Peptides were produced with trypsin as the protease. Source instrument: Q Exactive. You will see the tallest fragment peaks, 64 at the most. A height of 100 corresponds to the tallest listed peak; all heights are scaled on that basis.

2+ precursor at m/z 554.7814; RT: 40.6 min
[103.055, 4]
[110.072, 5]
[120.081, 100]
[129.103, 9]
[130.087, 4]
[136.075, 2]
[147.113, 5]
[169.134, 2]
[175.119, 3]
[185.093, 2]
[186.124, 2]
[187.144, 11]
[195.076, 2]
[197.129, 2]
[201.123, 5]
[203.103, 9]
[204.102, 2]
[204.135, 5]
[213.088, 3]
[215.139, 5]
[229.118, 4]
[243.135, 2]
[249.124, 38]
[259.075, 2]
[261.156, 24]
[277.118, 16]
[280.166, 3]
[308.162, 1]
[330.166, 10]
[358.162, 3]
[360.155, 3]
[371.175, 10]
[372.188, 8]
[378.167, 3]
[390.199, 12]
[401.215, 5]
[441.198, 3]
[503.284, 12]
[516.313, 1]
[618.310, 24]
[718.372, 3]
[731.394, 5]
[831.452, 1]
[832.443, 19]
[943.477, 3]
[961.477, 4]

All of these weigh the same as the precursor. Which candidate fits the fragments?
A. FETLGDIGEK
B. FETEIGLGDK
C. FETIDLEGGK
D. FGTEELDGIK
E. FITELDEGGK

C, peptide FETIDLEGGK. Matches among the b and y ions: 7 for A, 6 for B, 11 for C, 2 for D and 6 for E.

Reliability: near certain, 99%
Peak labels:
imm. F	120.081
y1-H2O	129.103
y1-NH3	130.087
y1	147.113
y2-H2O	186.124
int TI-CO	187.144
int TI-H2O	197.129
int ID-CO	201.123
y2	204.135
int TI	215.139
int ID	229.118
int LE	243.135
a2	249.124
y3	261.156
b2	277.118
int TID	330.166
int DLE	358.162
b3-H2O	360.155
y4-H2O	372.188
b3	378.167
y4	390.199
y5	503.284
y6	618.310
y7	731.394
y8	832.443
y9-H2O	943.477
y9	961.477